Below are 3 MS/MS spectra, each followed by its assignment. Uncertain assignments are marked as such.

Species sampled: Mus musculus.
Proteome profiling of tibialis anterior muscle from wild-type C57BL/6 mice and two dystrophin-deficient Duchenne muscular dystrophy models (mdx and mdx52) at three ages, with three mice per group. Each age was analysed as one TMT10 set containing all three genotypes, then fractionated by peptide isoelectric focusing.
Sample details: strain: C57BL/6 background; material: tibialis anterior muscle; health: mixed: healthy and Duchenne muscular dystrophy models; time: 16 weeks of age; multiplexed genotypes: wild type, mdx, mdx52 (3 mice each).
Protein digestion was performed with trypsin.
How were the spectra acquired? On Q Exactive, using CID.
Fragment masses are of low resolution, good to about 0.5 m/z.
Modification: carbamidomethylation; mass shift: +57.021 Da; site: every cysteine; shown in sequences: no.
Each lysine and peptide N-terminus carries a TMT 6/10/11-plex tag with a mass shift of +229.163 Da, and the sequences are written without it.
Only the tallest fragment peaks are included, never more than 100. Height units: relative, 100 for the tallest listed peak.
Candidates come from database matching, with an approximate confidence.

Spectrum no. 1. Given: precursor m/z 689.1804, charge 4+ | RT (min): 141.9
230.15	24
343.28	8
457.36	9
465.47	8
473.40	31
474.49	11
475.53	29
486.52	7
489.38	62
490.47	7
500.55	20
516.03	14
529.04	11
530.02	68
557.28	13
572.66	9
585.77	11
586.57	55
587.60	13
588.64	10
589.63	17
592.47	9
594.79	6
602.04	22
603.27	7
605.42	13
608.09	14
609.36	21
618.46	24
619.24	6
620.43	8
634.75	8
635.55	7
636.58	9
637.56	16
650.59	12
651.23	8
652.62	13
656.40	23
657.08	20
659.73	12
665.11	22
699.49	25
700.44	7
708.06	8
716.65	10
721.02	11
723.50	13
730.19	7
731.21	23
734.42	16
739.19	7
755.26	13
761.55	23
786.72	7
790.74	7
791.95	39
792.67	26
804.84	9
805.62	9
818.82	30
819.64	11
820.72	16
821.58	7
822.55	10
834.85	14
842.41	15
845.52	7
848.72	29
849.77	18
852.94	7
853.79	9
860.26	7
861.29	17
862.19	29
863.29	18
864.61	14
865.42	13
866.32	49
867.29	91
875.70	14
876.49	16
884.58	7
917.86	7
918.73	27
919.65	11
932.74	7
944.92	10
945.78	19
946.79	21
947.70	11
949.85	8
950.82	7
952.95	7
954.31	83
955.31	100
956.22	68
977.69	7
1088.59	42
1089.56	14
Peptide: AGTKIELPATVTGKPEPK
Assignment confidence: 99%
Other candidates: none
Matched peaks: 530.02 b6^2, 586.57 b7^2, 791.95 y11^2, 473.40 y2, 848.72 y12^2, 699.49 y4, 608.09 y7^2, 721.02 b10^2, 474.49 y2 M+1, 708.06 y9^2, 465.47 b5^2, 700.44 y4 M+1

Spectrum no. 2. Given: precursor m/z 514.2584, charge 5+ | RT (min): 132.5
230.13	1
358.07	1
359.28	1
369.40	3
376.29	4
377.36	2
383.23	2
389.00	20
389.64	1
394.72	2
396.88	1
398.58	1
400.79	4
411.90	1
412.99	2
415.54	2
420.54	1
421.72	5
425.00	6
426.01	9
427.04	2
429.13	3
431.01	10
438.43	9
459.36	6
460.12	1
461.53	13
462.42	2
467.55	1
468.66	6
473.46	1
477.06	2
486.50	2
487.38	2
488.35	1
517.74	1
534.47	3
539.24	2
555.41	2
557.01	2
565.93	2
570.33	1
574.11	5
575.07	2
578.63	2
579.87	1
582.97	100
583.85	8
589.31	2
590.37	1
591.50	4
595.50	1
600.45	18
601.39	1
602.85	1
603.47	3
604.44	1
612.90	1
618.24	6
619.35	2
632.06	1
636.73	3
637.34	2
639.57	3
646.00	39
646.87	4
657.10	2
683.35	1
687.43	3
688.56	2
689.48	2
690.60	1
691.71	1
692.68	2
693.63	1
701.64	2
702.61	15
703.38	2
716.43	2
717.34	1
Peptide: HPLHEWTCLPDQNDVIHAR
Assignment confidence: 65%
Other candidates: none
Matched peaks: 582.97 y10^2, 646.00 b8^2, 389.00 y10^3, 702.61 b9^2, 534.47 y9^2, 639.57 y11^2, 383.23 y3

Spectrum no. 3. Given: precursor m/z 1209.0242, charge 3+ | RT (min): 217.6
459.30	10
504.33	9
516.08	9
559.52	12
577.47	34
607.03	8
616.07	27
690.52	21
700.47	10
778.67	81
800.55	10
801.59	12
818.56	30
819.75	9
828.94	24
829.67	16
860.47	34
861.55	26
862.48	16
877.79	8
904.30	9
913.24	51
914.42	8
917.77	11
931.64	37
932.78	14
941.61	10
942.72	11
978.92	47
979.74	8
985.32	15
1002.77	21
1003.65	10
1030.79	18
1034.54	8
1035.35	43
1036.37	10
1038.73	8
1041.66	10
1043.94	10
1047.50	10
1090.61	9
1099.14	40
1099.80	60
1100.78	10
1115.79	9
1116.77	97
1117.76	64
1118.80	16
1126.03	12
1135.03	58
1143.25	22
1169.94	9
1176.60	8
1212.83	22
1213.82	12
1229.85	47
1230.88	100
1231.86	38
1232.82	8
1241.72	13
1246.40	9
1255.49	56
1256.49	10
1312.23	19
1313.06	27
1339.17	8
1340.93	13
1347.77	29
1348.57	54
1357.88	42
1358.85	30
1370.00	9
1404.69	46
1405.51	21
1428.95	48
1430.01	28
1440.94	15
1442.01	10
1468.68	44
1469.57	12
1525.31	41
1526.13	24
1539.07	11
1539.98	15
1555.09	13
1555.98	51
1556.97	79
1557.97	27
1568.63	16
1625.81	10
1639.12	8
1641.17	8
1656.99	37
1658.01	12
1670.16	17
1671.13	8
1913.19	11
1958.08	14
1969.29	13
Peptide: DKTNISLPLDTPAMLQAQINALQISNK
Assignment confidence: 98%
Other candidates: none
Matched peaks: 1230.88 b7, 1116.77 y8, 778.67 b10^2, 1556.97 y12, 1135.03 b17^2, 1255.49 b19^2, 913.24 b13^2, 1555.98 b10, 1428.95 y11, 1229.85 y9, 978.92 b14^2, 1404.69 b22^2, 1468.68 b23^2, 1035.35 b15^2, 1357.88 y10, 1525.31 b24^2, 1099.14 b16^2, 1231.86 b7 M+1, 931.64 y6, 1656.99 b11, 577.47 y3, 818.56 y5, 1358.85 y10 M+1, 1347.77 b21^2, 1430.01 y11 M+1, 616.07 b7^2, 1557.97 y12 M+1, 1212.83 b7-18 or y9-17, 690.52 y4, 1002.77 y7, 1312.23 b20^2, 1030.79 b5, 1670.16 y13, 1568.63 b25^2, 1440.94 b9, 1539.98 y12-17, 985.32 y16^2, 932.78 y6 M+1, 1969.29 y16, 1658.01 b11 M+1, 801.59 y5-17, 917.77 b4, 459.30 b4^2, 1625.81 b26^2, 1442.01 b9 M+1, 1003.65 y7 M+1, 800.55 y5-18, 819.75 y5 M+1, 904.30 b13-18^2, 516.08 b5^2, 1641.17 y26^2, 1639.12 b11-18, 1671.13 y13 M+1, 877.79 b12^2